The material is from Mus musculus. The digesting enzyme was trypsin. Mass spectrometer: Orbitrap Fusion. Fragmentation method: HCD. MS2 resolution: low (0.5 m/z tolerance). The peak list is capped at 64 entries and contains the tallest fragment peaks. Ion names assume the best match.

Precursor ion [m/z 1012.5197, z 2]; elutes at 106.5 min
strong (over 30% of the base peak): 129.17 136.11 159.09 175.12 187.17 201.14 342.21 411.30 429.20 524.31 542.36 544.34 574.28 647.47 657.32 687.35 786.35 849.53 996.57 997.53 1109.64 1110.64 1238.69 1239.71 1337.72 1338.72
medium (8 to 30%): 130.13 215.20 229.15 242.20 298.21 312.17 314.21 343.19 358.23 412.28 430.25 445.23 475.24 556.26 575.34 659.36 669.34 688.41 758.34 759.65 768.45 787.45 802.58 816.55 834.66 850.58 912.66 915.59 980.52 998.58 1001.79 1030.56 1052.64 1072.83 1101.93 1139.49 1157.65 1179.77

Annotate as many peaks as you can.
175.12 (y1), 544.34 (y5), 647.47 (y6), 849.53 (y8), 996.57 (y9), 1109.64 (y10), 1238.69 (y11), 1337.72 (y12), 912.66 (y16++), 201.14 (b2), 574.28 (b5), 687.35 (b6), 786.35 (b7), 915.59 (b8), 312.17 (b3-H2O), 556.26 (b5-H2O), 669.34 (b6-H2O), 768.45 (b7-H2O), 1157.65 (b10-H2O), 659.36 (a6), 758.34 (a7), 787.45 (b7 iso1), 850.58 (y8 iso1), 997.53 (y9 iso1), 1110.64 (y10 iso1), 1239.71 (y11 iso1), 1338.72 (y12 iso1)

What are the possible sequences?
VTEEDIVELFCVCGALKR
Confidence: 90%

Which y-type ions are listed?
y1, y5, y6, y8, y9, y10, y11, y12 and y16.

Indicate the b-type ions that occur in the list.
b2, b5, b6, b7 and b8.

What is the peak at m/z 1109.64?
m/z 1109.64 represents y10, namely the last 10 residues (LFCVCGALKR), charge 1+.